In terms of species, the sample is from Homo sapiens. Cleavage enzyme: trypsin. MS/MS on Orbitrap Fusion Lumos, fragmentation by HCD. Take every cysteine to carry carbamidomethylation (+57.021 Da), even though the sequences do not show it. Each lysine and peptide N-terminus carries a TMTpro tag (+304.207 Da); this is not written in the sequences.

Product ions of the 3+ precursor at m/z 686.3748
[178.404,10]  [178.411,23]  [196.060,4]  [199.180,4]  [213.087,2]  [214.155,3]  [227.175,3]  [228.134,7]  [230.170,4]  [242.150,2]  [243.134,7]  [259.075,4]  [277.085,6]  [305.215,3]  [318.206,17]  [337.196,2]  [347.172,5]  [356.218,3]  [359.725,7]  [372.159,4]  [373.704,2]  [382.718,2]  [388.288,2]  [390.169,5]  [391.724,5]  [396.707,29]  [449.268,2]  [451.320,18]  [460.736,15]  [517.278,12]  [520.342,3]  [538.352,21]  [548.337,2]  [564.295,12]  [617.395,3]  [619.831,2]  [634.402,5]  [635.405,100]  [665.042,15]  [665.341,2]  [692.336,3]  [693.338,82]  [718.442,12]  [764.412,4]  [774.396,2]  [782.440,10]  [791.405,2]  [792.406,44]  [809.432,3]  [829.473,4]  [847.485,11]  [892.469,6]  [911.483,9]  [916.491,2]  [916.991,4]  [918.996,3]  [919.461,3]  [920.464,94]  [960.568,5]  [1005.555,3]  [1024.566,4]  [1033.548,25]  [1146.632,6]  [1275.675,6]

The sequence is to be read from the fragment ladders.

A neutral mass of 2056.103 Da follows from the precursor at m/z 686.3748 with charge 3+.

y ladder (C-terminus first), start = water + proton (19.018):
y1 451.320: +432.302 = K(+304.21)
y2 538.352: +87.032 = S
y3 635.405: +97.053 = P
y4 782.440: +147.035 = M(+15.99)
y5 911.483: +129.043 = E
y6 1024.566: +113.083 = L/I
The whole peptide (MH+) lies 1032.54 above the last y ion, matching a gap, left open

b ladder, starting at 1.007 for a proton, read from the N-terminus:
b2 449.268: +448.261 = maybe G + S, after taking off the terminal +304.21; order not shown
b3 564.295: +115.027 = D
b4 693.338: +129.043 = E
b5 792.406: +99.068 = V
b6 920.464: +128.058 = Q
b7 1033.548: +113.084 = L/I
b8 1146.632: +113.084 = L/I
b9 1275.675: +129.043 = E

That gives <448.261>DEVQLLEM[Oxidation]PSK; these steps do not settle the rest. Each L may be isoleucine.

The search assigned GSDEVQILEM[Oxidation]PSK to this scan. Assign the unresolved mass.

[TMTpro]-GS weighs 448.261, for the gap of 448.261.
Peptide mass: 2056.101 Da (calculated).

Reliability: firm, 99%
Interpreted peaks:
IL-CO internal: 199.180
QI-CO internal: 214.155
IL internal: 227.175
VQ internal: 228.134
QI internal: 242.150
LE internal: 243.134
EM[Oxidation]-H2O internal: 259.075
EM[Oxidation] internal: 277.085
whole tag: 305.215
y3++: 318.206
ILE internal: 356.218
y4-CH4SO++: 359.725
LEM[Oxidation]-H2O internal: 372.159
y4-H2O++: 382.718
LEM[Oxidation] internal: 390.169
y4++: 391.724
b2: 449.268
y1: 451.320
y2-H2O: 520.342
y2: 538.352
b3: 564.295
y3-H2O: 617.395
y3: 635.405
precursor-CH4SO+++: 665.042
a4: 665.341
b4: 693.338
y4-CH4SO: 718.442
a5: 764.412
b5-H2O: 774.396
y4: 782.440
b5: 792.406
y5-CH4SO: 847.485
a6: 892.469
y5: 911.483
b6: 920.464
y6-CH4SO: 960.568
a7: 1005.555
y6: 1024.566
b7: 1033.548
b8: 1146.632
b9: 1275.675